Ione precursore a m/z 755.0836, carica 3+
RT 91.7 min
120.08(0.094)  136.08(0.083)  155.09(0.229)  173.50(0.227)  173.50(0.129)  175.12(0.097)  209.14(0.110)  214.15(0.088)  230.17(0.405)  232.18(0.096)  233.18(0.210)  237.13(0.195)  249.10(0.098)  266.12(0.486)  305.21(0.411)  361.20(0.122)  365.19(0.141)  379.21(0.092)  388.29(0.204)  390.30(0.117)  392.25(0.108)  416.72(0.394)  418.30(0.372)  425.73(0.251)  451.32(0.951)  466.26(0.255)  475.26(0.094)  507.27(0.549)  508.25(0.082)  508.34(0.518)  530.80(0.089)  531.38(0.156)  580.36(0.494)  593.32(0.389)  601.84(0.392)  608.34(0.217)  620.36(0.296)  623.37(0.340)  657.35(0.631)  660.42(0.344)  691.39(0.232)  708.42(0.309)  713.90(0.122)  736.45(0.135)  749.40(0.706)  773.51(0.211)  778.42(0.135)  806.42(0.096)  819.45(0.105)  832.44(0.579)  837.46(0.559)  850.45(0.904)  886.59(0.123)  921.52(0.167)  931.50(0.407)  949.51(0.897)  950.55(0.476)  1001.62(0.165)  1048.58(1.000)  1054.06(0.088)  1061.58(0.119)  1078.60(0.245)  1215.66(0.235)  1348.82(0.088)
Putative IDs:
* (tmtpro)-SDLETVVHQLEQEK(tmtpro) | confident
Modifications: a TMTpro tag on the N-terminus and a TMTpro tag on K14 | Matched intensity: 67% | Bond coverage: 13 of 13 | Precursor neutral mass: 2262.229 Da
Ions assigned: 209.14 -> VH-CO internal, 237.13 -> VH internal, 266.12 -> HQ internal, 305.21 -> intact tag, 365.19 -> VHQ internal, 379.21 -> HQL internal, 392.25 -> b(1), 451.32 -> y(1), 507.27 -> b(2), 508.25 -> HQLE internal, 530.80 -> y(6)-H2O(2+), 580.36 -> y(2), 593.32 -> b(8)(2+), 608.34 -> y(7)(2+), 620.36 -> b(3), 657.35 -> b(9)(2+), 691.39 -> y(3)-NH3, 708.42 -> y(3), 713.90 -> b(10)(2+), 749.40 -> b(4), 778.42 -> b(11)(2+), 819.45 -> y(4)-H2O, 832.44 -> b(5)-H2O, 837.46 -> y(4), 850.45 -> b(5), 921.52 -> a(6), 931.50 -> b(6)-H2O, 949.51 -> b(6), 950.55 -> y(5), 1048.58 -> b(7), 1061.58 -> y(6)-NH3, 1078.60 -> y(6), 1215.66 -> y(7)

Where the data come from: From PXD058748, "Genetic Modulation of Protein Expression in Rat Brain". Species sampled: Rattus norvegicus. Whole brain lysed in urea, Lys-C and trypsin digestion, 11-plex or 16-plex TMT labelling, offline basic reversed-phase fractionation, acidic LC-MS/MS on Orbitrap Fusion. The sample: material: whole brain. The protein sample was treated with trypsin for digestion. Mass spectrometer: Orbitrap Fusion. Fragmentation method: HCD.